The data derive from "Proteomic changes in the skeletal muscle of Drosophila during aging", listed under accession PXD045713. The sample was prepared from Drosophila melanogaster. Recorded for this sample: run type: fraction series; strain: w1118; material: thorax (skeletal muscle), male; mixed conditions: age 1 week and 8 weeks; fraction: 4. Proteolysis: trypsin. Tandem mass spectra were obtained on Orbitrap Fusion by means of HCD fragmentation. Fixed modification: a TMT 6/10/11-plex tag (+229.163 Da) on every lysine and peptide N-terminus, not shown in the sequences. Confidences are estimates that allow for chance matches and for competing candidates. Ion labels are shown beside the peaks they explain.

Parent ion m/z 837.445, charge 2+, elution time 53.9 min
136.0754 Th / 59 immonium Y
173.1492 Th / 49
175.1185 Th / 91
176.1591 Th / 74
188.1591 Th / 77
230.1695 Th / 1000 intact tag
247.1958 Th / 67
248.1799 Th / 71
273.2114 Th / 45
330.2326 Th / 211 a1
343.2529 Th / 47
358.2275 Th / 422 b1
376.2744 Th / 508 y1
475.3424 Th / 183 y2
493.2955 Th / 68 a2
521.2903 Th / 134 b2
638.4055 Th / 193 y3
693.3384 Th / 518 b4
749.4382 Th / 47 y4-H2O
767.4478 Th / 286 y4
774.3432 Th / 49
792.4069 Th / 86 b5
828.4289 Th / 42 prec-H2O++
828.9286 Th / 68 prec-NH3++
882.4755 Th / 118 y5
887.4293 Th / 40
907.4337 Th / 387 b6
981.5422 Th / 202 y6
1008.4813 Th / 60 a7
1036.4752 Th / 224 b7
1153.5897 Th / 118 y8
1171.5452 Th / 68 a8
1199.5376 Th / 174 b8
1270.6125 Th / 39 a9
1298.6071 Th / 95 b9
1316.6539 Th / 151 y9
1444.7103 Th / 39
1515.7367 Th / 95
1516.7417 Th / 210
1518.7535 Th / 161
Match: QYGDVDEYVK [very strong, 99%]
Mods: only the fixed ones | Calculated mass: 1672.8714 Da | Share of listed intensity explained: 83%